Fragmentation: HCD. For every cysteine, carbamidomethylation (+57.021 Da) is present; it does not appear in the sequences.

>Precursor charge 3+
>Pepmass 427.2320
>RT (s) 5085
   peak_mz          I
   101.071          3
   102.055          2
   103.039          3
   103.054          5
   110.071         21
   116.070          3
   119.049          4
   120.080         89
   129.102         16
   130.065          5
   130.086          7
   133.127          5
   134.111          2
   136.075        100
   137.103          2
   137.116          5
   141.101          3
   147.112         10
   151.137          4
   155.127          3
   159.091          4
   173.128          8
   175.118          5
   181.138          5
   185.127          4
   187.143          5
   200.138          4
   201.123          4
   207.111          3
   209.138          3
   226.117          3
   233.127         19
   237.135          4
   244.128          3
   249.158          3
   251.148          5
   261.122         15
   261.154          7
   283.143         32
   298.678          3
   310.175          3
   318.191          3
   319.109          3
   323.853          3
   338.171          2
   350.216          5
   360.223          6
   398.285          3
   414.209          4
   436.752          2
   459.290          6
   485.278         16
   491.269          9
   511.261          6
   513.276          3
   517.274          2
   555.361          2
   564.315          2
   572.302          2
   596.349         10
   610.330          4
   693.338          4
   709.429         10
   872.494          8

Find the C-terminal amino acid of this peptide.
That is lysine (K).

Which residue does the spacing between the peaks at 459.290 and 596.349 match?
A residue mass of 137.059, that of histidine (H), matches the observed gap of 137.059.

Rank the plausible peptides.
1. FYPYIHVVNK - 0.99

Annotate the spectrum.
imm Y (136.075), imm F (120.080), a2+ (283.143), imm H (110.071), internal-YP-CO (233.127), y1-H2O+ (129.102), y8++ (485.278), internal-YP (261.122), y6+ (709.429), y5+ (596.349), y1+ (147.112), y7+ (872.494), y2+ (261.154), y1-NH3+ (130.086), y3+ (360.223), internal-PYIH (511.261), y4+ (459.290), internal-IHV (350.216), internal-IH (251.148), internal-PYIHV (610.330), internal-YIH (414.209), internal-HV (237.135), internal-YIHV (513.276), y5++ (298.678), internal-HV-CO (209.138), y8+++ (323.853), y2-NH3+ (244.128), y7++ (436.752)